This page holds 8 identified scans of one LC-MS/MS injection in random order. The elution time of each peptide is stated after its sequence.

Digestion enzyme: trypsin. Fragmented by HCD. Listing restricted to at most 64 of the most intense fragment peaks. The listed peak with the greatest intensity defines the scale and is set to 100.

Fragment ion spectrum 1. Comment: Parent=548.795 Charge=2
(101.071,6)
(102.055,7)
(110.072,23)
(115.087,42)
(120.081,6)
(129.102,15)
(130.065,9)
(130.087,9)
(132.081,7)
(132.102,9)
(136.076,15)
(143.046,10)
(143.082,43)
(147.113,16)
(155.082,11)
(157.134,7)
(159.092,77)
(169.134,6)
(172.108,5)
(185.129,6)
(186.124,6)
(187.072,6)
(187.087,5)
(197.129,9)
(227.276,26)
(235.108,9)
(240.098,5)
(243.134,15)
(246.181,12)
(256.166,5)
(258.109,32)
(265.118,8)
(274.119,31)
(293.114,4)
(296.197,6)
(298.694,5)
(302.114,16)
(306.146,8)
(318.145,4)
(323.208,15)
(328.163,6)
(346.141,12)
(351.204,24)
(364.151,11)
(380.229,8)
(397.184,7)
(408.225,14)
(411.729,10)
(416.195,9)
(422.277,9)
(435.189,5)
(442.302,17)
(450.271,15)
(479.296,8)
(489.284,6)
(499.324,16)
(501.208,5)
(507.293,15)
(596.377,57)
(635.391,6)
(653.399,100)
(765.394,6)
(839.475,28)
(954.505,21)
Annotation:
y7	653.399
immonium W	159.092
y6	596.377
b2	143.082
a2	115.087
b3	258.109
int. DW-CO	274.119
y8	839.475
int. PGPV	351.204
y9	954.505
y4	442.302
y1	147.113
y5	499.324
int. DW	302.114
int. PGPVV	450.271
y1-H2O	129.102
y2	246.181
int. GP	155.082
y8-NH3 2+	411.729
y1-NH3	130.087
int. PV	197.129
int. PV-CO	169.134
int. PVV	296.197
int. AD	187.072
y6 2+	298.694
b5	501.208
b3-H2O	240.098
Hits:
* AADWGPGPVVK 99%
tR = 25.8 min

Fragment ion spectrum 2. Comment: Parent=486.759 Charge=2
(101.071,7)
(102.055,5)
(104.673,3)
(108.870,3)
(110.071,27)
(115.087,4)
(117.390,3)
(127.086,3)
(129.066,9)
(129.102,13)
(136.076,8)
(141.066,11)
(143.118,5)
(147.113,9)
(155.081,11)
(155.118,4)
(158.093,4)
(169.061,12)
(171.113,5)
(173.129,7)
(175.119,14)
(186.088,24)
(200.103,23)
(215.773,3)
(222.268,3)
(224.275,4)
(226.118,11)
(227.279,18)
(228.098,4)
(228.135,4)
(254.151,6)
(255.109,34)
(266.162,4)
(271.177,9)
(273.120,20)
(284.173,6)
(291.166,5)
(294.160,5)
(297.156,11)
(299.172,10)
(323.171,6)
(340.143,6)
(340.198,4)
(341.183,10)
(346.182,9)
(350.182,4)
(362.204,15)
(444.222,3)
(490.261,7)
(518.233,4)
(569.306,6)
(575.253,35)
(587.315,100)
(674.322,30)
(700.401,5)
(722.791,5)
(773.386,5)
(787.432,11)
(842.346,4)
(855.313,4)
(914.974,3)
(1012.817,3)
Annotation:
y6	587.315
b3-H2O	255.109
b2	186.088
b3	273.120
y4	362.204
y1-H2O	129.102
b2-NH3	169.061
y8	787.432
int. PQA	297.156
y1	147.113
immonium Q	101.071
y5	490.261
y6-H2O	569.306
y3	291.166
y7	700.401
y6 2+	294.160
a2	158.093
Hits:
* ANSIPQAGSK 99%
tR = 3.7 min

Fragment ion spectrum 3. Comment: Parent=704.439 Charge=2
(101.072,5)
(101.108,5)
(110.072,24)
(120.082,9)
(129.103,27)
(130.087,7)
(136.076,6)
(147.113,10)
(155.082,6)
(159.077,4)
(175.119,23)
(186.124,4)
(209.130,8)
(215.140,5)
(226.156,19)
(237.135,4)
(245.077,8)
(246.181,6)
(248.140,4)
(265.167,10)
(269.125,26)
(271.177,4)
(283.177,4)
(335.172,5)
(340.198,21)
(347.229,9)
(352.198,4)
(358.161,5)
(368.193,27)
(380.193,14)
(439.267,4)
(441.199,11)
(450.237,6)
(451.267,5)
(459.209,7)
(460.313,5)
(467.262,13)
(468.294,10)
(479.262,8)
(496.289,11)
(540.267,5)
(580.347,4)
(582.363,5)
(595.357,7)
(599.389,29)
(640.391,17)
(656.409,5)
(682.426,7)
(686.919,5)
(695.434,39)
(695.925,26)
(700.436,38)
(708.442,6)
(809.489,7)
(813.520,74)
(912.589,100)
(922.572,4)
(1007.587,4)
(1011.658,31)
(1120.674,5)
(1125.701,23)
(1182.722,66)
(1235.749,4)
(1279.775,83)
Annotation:
y8	912.589
y12	1279.775
y7	813.520
y11	1182.722
parent-H2O 2+	695.434
y6	700.436
y9	1011.658
y5	599.389
int. PGNV	368.193
parent-NH3 2+	695.925
int. PGN	269.125
y1	175.119
y10	1125.701
b2	226.156
y12 2+	640.391
b4-NH3	380.193
int. PGNVV	467.262
b5	496.289
b3-H2O	265.167
a5	468.294
b5-NH3	479.262
b2-NH3	209.130
b6	595.357
y6-H2O	682.426
b8	809.489
int. PG	155.082
b7	708.442
y5-NH3	582.363
a1	101.108
int. LT	215.140
b11	1120.674
b3	283.177
y2-NH3	271.177
b10	1007.587
int. PGNVVL	580.347
Hits:
* KPGNVVLTPTILR 99%
tR = 33.6 min

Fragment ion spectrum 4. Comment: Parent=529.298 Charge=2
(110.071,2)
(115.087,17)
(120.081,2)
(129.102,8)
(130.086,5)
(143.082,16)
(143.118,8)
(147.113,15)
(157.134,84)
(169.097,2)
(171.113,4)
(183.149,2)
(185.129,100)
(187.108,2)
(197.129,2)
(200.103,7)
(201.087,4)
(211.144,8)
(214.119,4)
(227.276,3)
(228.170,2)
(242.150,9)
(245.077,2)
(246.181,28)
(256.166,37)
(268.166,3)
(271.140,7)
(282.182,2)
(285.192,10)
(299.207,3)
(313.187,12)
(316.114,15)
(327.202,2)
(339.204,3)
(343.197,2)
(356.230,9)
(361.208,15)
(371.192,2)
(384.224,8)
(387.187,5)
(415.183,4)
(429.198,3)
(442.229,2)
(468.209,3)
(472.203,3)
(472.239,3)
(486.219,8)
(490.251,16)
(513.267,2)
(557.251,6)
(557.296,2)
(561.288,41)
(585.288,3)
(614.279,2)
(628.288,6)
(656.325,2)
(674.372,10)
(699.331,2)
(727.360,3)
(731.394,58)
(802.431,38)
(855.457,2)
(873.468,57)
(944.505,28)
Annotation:
b2	185.129
a2	157.134
y7	731.394
y9	873.468
y5	561.288
y8	802.431
b3	256.166
y10	944.505
y2	246.181
int. AA-CO	115.087
int. AA	143.082
y4	490.251
y3	361.208
int. AED	316.114
y1	147.113
int. AAGI	313.187
y6	674.372
int. AGI	242.150
a5	356.230
int. GI-CO	143.118
b5	384.224
y1-H2O	129.102
int. AAAG	271.140
int. AAG	200.103
y1-NH3	130.086
int. AEDV	415.183
int. AAA	214.119
int. GI	171.113
int. AE	201.087
y4-H2O	472.239
a4	299.207
int. IAED	429.198
b4	327.202
a3	228.170
int. ED	245.077
int. GIAE	371.192
y9-H2O	855.457
y3-H2O	343.197
Hits:
* LAAAGIAEDVK 99%
tR = 40.9 min

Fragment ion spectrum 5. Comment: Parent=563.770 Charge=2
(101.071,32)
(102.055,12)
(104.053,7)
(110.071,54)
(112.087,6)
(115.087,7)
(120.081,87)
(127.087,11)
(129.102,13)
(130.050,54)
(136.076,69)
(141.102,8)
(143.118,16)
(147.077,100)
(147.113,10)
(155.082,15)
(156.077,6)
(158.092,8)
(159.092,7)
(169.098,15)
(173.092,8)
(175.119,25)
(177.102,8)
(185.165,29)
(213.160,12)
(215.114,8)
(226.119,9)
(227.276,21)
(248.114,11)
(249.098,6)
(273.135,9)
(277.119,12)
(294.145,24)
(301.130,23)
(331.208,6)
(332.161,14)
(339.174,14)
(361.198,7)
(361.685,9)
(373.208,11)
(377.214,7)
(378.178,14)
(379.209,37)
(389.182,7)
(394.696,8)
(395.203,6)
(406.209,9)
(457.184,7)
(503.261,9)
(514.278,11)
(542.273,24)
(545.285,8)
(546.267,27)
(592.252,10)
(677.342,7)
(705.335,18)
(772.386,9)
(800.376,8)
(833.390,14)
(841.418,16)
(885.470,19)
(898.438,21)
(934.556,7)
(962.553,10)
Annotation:
y1	147.077
immonium F	120.081
immonium Y	136.076
immonium H	110.071
y1-NH3	130.050
b3	379.209
immonium Q	101.071
y2	294.145
b4	542.273
int. HY	301.130
b5	705.335
b6	833.390
y2-NH3	277.119
a4	514.278
int. QHYY	592.252
int. HY-CO	273.135
a5	677.342
b3-H2O	361.198
Hits:
* LQHYYQFQ 98%
tR = 23.2 min

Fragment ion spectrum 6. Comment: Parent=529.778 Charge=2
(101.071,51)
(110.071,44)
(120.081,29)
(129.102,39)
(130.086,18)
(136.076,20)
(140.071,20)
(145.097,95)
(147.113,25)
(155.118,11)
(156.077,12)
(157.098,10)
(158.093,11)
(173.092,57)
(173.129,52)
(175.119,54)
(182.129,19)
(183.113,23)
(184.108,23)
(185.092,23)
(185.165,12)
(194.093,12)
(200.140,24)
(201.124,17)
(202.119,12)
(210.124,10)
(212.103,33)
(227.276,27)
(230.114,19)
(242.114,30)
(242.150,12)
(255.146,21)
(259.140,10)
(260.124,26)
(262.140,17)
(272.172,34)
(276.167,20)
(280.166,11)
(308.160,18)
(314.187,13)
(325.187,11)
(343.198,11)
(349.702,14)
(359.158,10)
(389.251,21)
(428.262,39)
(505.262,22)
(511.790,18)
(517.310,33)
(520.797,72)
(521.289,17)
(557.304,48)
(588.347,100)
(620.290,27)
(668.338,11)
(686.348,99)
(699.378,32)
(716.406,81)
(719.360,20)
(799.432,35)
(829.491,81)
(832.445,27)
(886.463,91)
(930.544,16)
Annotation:
y6	686.348
a2	145.097
y8	886.463
b2	173.092
y1	175.119
y5	557.304
y4	428.262
y7	799.432
y2	272.172
b3-H2O	242.114
b3	260.124
y2-NH3	255.146
y1-NH3	158.093
y6-H2O	668.338
Hits:
* TASIEEGVPR 99%
tR = 16.6 min

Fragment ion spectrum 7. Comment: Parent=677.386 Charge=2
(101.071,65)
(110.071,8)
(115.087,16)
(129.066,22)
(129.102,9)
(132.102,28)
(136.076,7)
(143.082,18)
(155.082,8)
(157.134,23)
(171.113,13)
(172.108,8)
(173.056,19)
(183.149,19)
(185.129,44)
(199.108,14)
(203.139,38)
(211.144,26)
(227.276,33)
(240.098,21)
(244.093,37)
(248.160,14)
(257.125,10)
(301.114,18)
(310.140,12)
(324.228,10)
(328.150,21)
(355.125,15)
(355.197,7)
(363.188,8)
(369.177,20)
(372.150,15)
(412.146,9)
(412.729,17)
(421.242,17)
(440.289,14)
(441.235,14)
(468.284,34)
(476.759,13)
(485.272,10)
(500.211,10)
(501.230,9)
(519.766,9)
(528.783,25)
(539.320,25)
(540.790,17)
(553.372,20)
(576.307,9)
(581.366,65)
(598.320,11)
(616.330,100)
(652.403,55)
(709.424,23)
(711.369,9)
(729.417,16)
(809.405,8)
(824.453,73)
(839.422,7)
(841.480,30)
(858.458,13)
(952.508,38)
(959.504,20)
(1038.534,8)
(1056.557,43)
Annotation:
y6	616.330
b2	185.129
y10	1056.557
y10 2+	528.783
a2	157.134
int. PTE	328.150
y9	959.504
int. PGVD	369.177
y7	729.417
int. IPTE	441.235
y2	248.160
y8	858.458
int. PTE-H2O	310.140
y6-H2O	598.320
y1-H2O	129.102
y3	363.188
Hits:
* LAIPTELPGVDTK 99%
tR = 51.0 min

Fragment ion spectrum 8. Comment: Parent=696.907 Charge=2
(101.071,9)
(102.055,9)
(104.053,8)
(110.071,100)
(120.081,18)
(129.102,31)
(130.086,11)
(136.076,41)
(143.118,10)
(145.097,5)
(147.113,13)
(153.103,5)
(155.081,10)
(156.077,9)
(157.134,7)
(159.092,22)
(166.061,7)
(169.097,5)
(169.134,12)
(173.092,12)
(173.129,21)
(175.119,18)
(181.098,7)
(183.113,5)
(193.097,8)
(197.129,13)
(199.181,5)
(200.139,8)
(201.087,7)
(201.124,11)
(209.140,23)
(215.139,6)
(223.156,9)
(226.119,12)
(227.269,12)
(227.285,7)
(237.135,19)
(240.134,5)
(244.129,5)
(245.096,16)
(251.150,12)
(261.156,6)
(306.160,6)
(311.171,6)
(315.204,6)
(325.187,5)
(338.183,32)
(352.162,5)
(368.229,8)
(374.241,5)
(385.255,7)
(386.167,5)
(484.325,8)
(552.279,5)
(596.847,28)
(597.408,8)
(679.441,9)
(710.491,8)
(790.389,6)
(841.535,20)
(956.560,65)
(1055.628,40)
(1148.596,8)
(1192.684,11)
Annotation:
immonium H	110.071
y8	956.560
y9	1055.628
b3	338.183
y10 2+	596.847
int. VH-CO	209.140
a2	173.129
y7	841.535
int. VH	237.135
y1	175.119
int. VP	197.129
int. VP-CO	169.134
b2	201.124
y10	1192.684
y3-NH3	368.229
y4	484.325
y5	597.408
y6	710.491
immonium M	104.053
y3	385.255
b2-H2O	183.113
int. HVD	352.162
b5	552.279
Hits:
* TVHVDMLIVPLR 99%
tR = 51.4 min